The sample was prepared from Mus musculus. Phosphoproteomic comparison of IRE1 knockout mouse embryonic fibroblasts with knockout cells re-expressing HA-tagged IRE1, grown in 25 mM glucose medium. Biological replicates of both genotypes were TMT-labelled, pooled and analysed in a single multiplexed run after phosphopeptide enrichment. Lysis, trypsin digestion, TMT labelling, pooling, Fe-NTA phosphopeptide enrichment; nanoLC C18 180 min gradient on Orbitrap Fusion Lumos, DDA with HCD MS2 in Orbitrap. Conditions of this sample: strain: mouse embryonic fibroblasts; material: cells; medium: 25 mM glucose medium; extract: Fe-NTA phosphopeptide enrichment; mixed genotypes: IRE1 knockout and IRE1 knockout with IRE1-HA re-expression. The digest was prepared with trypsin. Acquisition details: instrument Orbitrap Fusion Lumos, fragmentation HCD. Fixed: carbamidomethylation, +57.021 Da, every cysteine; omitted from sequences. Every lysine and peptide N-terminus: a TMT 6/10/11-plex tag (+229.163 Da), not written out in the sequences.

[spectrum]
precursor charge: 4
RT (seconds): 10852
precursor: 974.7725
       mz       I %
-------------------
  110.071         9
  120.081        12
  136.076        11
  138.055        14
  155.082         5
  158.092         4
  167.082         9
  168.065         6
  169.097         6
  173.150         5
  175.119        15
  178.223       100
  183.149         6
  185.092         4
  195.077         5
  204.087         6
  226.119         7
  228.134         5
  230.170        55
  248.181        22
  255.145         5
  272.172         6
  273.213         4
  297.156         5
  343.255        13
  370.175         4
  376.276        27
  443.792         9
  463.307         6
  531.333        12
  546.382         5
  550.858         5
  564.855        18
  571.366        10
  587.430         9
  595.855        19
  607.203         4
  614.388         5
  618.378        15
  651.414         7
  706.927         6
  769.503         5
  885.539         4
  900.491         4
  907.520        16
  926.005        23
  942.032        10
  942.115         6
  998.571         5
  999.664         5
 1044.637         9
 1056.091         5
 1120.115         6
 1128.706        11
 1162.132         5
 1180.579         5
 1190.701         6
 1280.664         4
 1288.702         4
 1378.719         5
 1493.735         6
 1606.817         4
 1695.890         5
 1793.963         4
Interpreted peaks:
- y1 +R, 175.119
- y2 +P, 272.172
- y9^2, 531.333
- y10 +E, 1190.701
- y10^2, 595.855
- y16^2, 907.520
- b1 +K, 587.430
- b4^2 +IGE, 443.792
- b5 +L, 999.664
- b6 +E, 1128.706
- b6^2, 564.855
- b7^2 +V, 614.388
- b9^2 +GQ, 706.927
- y1-NH3, 158.092
- y2-NH3, 255.145
- y9-NH3, 1044.637
- y11-NH3, 1288.702
- y17-H3PO4^2, 942.032
- y18-H3PO4^2, 998.571
- y20-H3PO4^2, 1120.115
- tag ion, 230.170
Candidates, best first:
1. KIGELEVGQM(+15.99)ENIS(+79.97)PGQIIDEPIRPVNIPR [highly likely, 90%]
Calculated monoisotopic mass: 3895.0684 Da | From protein: Unconventional myosin-Va (Myo5a, Q99104) | Location: 1437-1466 | Taxon: Mus musculus | Order not fixed by the main ion series: I2-E4, G8-Q9, M10-S14, P15-D20, P22-I28